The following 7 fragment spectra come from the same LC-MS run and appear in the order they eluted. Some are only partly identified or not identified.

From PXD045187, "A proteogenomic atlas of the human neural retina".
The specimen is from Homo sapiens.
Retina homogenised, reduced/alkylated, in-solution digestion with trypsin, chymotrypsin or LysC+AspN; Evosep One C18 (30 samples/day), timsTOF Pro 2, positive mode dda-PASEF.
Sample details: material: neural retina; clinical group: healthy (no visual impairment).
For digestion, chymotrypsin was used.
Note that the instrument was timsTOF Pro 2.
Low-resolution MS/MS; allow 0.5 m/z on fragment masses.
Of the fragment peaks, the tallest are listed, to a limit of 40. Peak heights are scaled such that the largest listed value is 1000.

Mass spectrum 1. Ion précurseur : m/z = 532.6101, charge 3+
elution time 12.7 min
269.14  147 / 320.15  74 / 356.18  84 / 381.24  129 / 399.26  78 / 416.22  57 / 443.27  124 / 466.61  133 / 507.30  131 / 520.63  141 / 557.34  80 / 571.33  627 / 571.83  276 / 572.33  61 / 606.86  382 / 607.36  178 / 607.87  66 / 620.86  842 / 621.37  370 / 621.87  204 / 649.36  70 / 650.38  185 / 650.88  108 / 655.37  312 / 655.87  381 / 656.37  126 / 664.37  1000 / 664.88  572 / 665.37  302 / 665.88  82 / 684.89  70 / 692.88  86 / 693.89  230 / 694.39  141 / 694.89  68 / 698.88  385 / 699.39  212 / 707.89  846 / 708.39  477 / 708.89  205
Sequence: SGRDKRLAEQVSSY [90%]
From protein: GPALPP motifs-containing protein 1 (GPALPP1, Q8IXQ4); Taxon: Homo sapiens; Precursor neutral mass: 1594.808 Da; Order not shown by the fragments: S1-D4, K5-E9
Peaks accounted for: [(269.14, "y2+"), (356.18, "y3+"), (399.26, "b4-NH3+"), (416.22, "b4+"), (507.30, "b9++"), (571.33, "b10++"), (620.86, "b11++"), (664.37, "b12++"), (694.39, "y6-H2O+"), (707.89, "b13++")]

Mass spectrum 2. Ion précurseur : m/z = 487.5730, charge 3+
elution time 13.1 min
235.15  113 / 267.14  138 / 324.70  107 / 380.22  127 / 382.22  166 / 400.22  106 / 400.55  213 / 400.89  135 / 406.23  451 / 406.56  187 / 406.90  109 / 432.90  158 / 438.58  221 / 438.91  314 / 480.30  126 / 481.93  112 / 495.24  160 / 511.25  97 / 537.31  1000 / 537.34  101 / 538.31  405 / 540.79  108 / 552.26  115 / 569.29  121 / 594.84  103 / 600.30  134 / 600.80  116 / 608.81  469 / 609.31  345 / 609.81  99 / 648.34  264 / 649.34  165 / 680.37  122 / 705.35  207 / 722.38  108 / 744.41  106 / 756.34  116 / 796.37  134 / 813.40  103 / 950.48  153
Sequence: no confident match
Precursor neutral mass: 1459.697 Da

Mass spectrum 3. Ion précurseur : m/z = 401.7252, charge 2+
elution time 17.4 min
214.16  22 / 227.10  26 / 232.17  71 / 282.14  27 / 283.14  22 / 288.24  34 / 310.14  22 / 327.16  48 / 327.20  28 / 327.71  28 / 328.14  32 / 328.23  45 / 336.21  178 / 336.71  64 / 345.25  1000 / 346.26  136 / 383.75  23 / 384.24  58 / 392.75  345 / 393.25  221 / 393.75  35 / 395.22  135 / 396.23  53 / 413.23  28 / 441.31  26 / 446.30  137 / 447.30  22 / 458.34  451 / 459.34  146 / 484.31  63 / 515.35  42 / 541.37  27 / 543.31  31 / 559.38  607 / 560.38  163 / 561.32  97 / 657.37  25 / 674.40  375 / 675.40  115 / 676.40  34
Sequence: QDTIGRL [98%]
From protein: Vimentin (VIM, P08670); Taxon: Homo sapiens; Precursor neutral mass: 801.436 Da; Order not shown by the fragments: none
Peaks accounted for: [(227.10, "b2-NH3+"), (288.24, "y2+"), (336.21, "b6++"), (345.25, "y3+"), (392.75, "precursor-H2O++"), (458.34, "y4+"), (459.34, "y4+ M+1"), (515.35, "b5+"), (541.37, "y5-H2O+"), (559.38, "y5+"), (560.38, "y5+ M+1"), (657.37, "y6-NH3+"), (674.40, "y6+"), (675.40, "y6+ M+1")]

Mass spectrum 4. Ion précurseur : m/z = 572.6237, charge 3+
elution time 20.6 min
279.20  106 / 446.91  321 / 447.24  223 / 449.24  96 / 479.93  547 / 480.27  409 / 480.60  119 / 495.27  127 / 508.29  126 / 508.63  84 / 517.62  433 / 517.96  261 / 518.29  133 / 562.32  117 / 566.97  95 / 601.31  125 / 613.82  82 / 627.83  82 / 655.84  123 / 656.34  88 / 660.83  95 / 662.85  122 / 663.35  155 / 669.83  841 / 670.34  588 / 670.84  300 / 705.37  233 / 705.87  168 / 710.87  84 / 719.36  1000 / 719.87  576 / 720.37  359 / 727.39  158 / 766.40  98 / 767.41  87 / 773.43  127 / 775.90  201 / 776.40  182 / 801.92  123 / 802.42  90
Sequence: no confident match
Precursor neutral mass: 1714.849 Da

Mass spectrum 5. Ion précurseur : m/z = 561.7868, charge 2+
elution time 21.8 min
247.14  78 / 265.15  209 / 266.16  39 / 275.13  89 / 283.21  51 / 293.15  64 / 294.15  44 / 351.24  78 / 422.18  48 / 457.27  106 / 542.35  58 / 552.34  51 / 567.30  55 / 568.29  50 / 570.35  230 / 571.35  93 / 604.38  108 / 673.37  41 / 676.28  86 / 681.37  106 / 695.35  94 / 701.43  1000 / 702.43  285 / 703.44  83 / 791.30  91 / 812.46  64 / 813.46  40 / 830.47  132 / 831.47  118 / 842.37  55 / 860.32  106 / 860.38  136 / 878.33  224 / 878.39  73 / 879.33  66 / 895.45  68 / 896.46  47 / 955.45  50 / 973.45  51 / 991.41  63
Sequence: EYEPGKSSIL [99%]
From protein: Sorbin and SH3 domain-containing protein 2 (SORBS2, O94875); Taxon: Homo sapiens; Precursor neutral mass: 1121.559 Da; Order not shown by the fragments: E1-Y2, G5-S7
Peaks accounted for: [(265.15, "a2+"), (275.13, "b2-H2O+"), (293.15, "b2+"), (351.24, "y7++"), (422.18, "b3+"), (604.38, "y6+"), (701.43, "y7+"), (702.43, "y7+ M+1"), (791.30, "b7+"), (812.46, "y8-H2O+"), (830.47, "y8+"), (860.38, "b8-H2O+"), (878.33, "b8+"), (973.45, "b9-H2O+"), (991.41, "b9+")]

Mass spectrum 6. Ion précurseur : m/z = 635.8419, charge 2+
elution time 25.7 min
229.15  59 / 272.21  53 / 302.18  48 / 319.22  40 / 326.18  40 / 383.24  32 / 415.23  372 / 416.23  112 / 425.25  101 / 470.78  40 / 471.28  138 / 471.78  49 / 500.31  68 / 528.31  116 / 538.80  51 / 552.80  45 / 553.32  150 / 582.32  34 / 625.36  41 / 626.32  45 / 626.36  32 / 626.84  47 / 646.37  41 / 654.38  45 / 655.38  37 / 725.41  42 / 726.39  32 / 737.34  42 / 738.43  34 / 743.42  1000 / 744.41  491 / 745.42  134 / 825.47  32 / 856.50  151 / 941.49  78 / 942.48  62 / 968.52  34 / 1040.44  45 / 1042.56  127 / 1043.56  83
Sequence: no confident match
Precursor neutral mass: 1269.669 Da

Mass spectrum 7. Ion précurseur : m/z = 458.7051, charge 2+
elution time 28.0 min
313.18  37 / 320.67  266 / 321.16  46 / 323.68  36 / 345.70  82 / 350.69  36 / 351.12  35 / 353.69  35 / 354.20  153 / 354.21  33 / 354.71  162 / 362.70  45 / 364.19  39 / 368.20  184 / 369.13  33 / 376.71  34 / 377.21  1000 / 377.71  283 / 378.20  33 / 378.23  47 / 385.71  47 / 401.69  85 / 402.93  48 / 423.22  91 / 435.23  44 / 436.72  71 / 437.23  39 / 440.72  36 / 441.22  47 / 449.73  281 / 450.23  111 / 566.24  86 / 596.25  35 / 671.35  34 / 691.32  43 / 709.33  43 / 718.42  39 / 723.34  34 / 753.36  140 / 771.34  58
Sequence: unidentified
Precursor neutral mass: 915.396 Da